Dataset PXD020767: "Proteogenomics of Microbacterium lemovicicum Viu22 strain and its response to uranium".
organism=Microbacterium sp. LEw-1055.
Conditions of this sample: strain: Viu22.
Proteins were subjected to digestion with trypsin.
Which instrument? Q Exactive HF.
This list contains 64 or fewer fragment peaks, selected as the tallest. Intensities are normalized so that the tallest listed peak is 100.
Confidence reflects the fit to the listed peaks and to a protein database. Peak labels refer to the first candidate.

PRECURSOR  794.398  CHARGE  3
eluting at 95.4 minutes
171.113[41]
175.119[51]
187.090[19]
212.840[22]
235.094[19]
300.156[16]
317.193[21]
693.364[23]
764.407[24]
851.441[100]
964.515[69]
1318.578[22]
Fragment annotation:
171.113 → internal GL
175.119 → y1
235.094 → a2
317.193 → y3
693.364 → y6
764.407 → y7
851.441 → y8
964.515 → y9
1318.578 → b14
Peptide call: MMGGDGLRDATAAAVLSANYVAAR (very likely)
Formula: C99H165N31O33S2
Bonds covered: 7 of 23